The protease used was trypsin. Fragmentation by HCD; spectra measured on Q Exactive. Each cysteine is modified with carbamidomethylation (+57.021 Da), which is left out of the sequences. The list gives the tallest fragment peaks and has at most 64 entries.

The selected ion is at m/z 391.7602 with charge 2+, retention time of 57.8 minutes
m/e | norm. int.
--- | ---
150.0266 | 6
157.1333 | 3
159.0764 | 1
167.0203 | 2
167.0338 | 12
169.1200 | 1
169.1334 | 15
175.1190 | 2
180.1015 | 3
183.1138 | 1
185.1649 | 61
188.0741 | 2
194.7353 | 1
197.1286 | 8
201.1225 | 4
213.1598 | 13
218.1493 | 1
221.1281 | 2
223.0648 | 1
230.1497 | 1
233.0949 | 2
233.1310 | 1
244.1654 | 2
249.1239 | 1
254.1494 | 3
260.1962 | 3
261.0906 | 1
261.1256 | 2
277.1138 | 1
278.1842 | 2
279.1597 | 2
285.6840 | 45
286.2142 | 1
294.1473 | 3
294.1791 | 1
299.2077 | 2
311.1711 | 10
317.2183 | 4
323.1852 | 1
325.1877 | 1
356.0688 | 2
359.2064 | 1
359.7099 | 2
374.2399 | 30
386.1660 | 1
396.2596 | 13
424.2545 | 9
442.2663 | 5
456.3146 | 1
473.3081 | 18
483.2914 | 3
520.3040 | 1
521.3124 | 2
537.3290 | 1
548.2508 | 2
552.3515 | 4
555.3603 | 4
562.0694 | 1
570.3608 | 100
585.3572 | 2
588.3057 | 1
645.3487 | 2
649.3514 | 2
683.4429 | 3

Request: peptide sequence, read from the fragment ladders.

The precursor appears at m/z 391.7602 with charge 2+; its neutral mass is 781.506 Da.

From a start of water plus a proton (19.018), the y ions read from the C-terminal end:
y2 260.1962: +241.1784 = a gap that could be K + L/I
y3 317.2183: +57.0221 = G
y4 374.2399: +57.0216 = G
y5 473.3081: +99.0682 = V
y6 570.3608: +97.0527 = P
y7 683.4429: +113.0821 = L/I
Remainder from the last y ion to MH+: 99.07 = V

Sequence with mass gaps: VLPVGG<gap 241.1784>. L stands for leucine or isoleucine, which have the same mass.

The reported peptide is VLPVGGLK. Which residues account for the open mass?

241.1784: LK, 241.179 by calculation
The peptide's calculated mass is 781.506 Da.

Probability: 99%
Explained peaks:
- 169.1334: internal-PV-CO
- 185.1649: a2
- 197.1286: internal-PV
- 213.1598: b2
- 254.1494: internal-PVG
- 260.1962: y2
- 285.6840: y6++
- 299.2077: y3-H2O
- 311.1711: internal-PVGG
- 317.2183: y3
- 374.2399: y4
- 424.2545: internal-PVGGL
- 473.3081: y5
- 570.3608: y6
- 683.4429: y7